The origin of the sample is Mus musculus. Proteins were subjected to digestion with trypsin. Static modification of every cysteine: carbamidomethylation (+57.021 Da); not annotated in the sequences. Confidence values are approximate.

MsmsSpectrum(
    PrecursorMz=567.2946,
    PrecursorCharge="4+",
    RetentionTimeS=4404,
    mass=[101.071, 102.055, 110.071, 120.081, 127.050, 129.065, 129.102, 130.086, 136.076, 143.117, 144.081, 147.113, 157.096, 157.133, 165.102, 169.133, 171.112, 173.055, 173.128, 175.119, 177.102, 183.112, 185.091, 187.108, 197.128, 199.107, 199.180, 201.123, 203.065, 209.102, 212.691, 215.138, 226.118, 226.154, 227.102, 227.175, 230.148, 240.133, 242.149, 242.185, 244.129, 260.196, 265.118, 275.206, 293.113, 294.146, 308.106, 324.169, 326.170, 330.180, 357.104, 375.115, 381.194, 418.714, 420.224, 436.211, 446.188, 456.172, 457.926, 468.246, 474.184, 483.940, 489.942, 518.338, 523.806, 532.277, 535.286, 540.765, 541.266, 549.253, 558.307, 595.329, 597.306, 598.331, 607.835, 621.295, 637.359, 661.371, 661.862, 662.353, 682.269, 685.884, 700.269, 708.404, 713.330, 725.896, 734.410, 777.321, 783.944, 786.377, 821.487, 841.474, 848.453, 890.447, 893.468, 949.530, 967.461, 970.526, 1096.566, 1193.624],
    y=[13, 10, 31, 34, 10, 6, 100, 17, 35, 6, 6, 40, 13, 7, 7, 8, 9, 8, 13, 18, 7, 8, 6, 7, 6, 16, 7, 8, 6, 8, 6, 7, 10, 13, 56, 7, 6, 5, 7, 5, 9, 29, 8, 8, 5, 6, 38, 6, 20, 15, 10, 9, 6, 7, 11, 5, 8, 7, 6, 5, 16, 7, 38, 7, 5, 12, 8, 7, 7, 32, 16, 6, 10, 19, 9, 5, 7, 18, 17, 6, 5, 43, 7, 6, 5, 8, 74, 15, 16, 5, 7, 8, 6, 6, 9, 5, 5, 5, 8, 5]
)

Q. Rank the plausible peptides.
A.
  GDSDVPEVPPSSDRTPEILKK - confident, 99%

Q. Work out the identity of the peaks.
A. 129.102 [y1-H2O] | 734.410 [y13(2+)] | 685.884 [y12(2+)] | 147.113 [y1] | 489.942 [y13(3+)] | 326.170 [internal VPE] | 598.331 [y16(3+)] | 130.086 [y1-NH3] | 783.944 [y14(2+)] | 474.184 [b5] | 102.055 [imm. E] | 357.104 [b4-H2O] | 375.115 [b4] | 275.206 [y2] | 1096.566 [y20-NH3(2+)] | 725.896 [y13-NH3(2+)] | 446.188 [a5] | 173.055 [b2] | 637.359 [y11(2+)] | 700.269 [b7] | 456.172 [b5-H2O] | 682.269 [b7-H2O]

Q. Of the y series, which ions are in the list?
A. y1, y2, y11, y12, y13, y14 and y16.